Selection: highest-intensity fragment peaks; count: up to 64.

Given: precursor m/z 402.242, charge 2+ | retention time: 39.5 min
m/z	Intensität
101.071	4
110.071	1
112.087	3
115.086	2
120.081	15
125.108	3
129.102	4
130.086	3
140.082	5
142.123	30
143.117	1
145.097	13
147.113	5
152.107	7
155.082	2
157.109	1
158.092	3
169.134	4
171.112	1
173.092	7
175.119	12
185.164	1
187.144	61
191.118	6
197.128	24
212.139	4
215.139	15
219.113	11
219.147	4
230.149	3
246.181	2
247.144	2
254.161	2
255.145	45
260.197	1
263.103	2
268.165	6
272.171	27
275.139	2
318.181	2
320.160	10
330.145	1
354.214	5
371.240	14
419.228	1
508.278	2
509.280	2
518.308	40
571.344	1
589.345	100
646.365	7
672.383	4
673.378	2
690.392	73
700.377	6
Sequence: ITAFVPR (confidence 0.99)
Modifications: none
Formula: C38H62N10O9
Share of listed intensity explained: 83%
Cleavages seen: 6 of 6
Source protein: Small ribosomal subunit protein uS12 (RpS23, Q8T3U2)
Organism: Drosophila melanogaster
Stretches of unproven order: none
Peak labels: 112.087 [immonium R-NH3], 120.081 [immonium F], 145.097 [int(TA-CO)], 155.082 [int(TA-H2O)], 157.109 [y1-H2O], 158.092 [y1-NH3], 173.092 [int(TA)], 175.119 [y1], 187.144 [a2], 191.118 [int(AF-CO)], 197.128 [b2-H2O], 215.139 [b2], 219.113 [int(AF)], 219.147 [int(FV-CO)], 247.144 [int(FV)], 254.161 [y2-H2O], 255.145 [y2-NH3], 268.165 [b3-H2O], 272.171 [y2], 318.181 [int(AFV)], 320.160 [int(TAF)], 354.214 [y3-NH3], 371.240 [y3], 419.228 [int(TAFV)], 518.308 [y4], 589.345 [y5], 672.383 [y6-H2O], 690.392 [y6]

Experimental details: Species of origin: Drosophila melanogaster. Digestion protease: trypsin. Spectra from Q Exactive, fragmentation method HCD.